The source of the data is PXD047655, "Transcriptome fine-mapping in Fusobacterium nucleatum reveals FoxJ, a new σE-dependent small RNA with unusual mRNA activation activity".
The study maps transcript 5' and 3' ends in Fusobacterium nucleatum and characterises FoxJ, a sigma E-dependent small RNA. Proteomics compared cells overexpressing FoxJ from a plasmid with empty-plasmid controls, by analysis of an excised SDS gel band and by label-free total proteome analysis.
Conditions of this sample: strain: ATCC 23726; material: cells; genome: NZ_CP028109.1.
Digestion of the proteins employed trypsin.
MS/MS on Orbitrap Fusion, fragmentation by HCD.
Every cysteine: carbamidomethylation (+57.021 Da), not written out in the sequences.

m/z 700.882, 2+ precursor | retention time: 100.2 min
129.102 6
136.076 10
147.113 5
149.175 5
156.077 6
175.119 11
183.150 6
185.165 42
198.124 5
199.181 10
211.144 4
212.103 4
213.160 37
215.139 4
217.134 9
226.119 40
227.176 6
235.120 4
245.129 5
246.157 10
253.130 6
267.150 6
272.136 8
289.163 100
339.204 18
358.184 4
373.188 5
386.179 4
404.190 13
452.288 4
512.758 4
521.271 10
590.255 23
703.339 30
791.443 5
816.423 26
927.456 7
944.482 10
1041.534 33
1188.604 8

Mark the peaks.
m/z 175.119: y1
m/z 185.165: a2
m/z 198.124: internal-PQ-CO
m/z 199.181: internal-IL-CO
m/z 213.160: b2
m/z 217.134: internal-FP-CO
m/z 226.119: internal-PQ
m/z 227.176: internal-IL
m/z 245.129: internal-FP
m/z 272.136: y2-NH3
m/z 289.163: y2
m/z 339.204: internal-PQI
m/z 373.188: internal-FPQ
m/z 386.179: y3-H2O
m/z 404.190: y3
m/z 452.288: internal-PQIL
m/z 512.758: y9-NH3^2+
m/z 521.271: y9^2+
m/z 590.255: y5
m/z 703.339: y6
m/z 816.423: y7
m/z 927.456: y8-NH3
m/z 944.482: y8
m/z 1041.534: y9
m/z 1188.604: y10

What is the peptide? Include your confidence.
  IVFPQILGEN(deam)NR | very high, 99%

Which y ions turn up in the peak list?
y1, y2, y3, y5, y6, y7, y8, y9 and y10.